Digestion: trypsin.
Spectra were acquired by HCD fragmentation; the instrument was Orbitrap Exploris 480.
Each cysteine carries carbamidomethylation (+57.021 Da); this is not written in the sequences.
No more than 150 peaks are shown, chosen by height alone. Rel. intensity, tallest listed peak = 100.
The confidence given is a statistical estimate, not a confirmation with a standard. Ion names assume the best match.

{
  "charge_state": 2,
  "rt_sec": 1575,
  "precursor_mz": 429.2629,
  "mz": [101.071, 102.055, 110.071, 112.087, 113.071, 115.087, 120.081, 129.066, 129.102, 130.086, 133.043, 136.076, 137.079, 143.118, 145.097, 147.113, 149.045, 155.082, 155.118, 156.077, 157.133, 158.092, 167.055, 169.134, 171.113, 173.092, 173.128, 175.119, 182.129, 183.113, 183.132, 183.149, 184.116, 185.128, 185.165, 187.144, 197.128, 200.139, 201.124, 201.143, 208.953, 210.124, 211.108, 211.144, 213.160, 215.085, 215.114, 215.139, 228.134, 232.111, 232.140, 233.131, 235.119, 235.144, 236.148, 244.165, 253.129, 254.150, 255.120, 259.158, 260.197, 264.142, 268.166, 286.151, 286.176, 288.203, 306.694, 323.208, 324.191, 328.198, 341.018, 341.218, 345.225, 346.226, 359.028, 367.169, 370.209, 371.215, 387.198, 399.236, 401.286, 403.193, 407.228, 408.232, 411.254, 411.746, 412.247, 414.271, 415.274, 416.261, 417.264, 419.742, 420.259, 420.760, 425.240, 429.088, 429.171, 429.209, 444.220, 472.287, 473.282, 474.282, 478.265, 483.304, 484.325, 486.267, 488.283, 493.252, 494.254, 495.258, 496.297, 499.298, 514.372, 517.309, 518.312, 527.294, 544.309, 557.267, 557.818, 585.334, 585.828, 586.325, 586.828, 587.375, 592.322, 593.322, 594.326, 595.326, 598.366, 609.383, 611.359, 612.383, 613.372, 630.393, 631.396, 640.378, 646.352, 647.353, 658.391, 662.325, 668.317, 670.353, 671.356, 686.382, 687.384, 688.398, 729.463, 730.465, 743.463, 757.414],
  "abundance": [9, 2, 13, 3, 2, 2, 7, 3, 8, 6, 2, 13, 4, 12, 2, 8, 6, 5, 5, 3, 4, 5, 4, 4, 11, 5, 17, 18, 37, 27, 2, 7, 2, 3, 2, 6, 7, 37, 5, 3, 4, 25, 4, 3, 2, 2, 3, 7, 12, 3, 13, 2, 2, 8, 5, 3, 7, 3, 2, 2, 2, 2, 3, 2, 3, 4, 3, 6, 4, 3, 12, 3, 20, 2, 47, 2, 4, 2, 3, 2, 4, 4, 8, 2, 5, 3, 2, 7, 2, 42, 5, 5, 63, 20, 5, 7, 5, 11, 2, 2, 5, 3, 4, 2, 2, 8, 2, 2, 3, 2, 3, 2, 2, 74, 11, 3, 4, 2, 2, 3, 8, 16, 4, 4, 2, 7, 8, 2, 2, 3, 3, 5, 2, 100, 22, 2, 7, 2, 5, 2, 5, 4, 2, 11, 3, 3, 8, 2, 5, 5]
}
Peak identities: y1 +R 175.119, y2 +G 232.140, y3 +L 345.225, y4 +A 416.261, y5 +T 517.309, y5^2 259.158, y6 +L 630.393, y7 +V 729.463, b2 +QV 228.134, b3 +L 341.218, y1-NH3 158.092, y2-NH3 215.114, y3-NH3 328.198, y4-NH3 399.236, y5-H2O 499.298, y6-H2O 612.383, y6-NH3 613.372, y6-H2O^2 306.694, b2-H2O 210.124, b2-NH3 211.108, b3-H2O 323.208, b3-NH3 324.191, b4-NH3 425.240, a1 101.071, a2 200.139, precursor-H2O^2 420.259, LG-CO internal 143.118, TA-CO internal 145.097, TA-H2O internal 155.082, AL-CO internal 157.133, LG internal 171.113, TA internal 173.092, AL internal 185.128, VL-CO internal 185.165, LT-CO internal 187.144, LT-H2O internal 197.128, VL internal 213.160, LT internal 215.139, LTA-H2O internal 268.166, LTA internal 286.176, Imm-R-NH3 112.087, a2 13C 201.143, y3 13C 346.226, y4 13C 417.264, precursor-H2O^2 13C 420.760, y5 13C 518.312, y6 13C 631.396, y7 13C 730.465
Assignment: QVLTALGR (99%)
Formula: C37H68N12O11 | Precursor mass error: -2.1 ppm | Matched intensity: 53% | Backbone bonds with an ion: 7 of 7 | Measured neutral mass: 856.511 Da | Stretches of unproven order: none